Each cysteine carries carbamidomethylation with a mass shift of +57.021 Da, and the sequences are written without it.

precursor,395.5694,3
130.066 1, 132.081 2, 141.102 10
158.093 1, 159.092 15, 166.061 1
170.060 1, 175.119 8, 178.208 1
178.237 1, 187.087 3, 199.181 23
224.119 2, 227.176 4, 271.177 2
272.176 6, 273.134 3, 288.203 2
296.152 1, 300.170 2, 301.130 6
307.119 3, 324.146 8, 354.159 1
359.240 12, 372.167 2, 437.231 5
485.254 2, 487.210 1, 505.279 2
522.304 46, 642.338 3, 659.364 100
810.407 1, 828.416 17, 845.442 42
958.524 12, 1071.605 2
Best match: IILWHYALR
Probability: 0.99
Could also be: -
Modified residues: none; Intensity explained: 92%; Cleavages seen: 8 of 8
Assigned peaks: 659.364 y5; 522.304 y4; 845.442 y6; 199.181 a2; 828.416 y6-NH3; 159.092 imm(W); 958.524 y7; 359.240 y3; 324.146 internal WH; 175.119 y1; 272.176 internal LW-CO; 301.130 internal HY; 437.231 internal LWH; 227.176 b2; 642.338 y5-NH3; 273.134 internal HY-CO; 505.279 y4-NH3; 485.254 internal HYAL; 372.167 internal HYA; 271.177 y2-NH3; 1071.605 y8; 288.203 y2; 300.170 internal LW; 487.210 internal WHY; 296.152 internal WH-CO; 158.093 y1-NH3

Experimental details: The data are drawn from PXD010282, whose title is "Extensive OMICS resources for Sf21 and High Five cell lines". Organisms in this study: Spodoptera frugiperda and Trichoplusia ni. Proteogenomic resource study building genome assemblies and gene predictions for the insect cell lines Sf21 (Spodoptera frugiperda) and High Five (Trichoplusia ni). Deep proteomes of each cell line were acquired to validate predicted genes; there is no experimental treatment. Sample conditions: strain: High Five; material: cells; extract: tryptic peptides, high pH reversed-phase prefractionated; method: MaxQuant Andromeda peak list, HCD FTMS. Digest: trypsin. These are deconvoluted peaks, so an ion of higher charge, the precursor included, can appear at its 1+ m/z.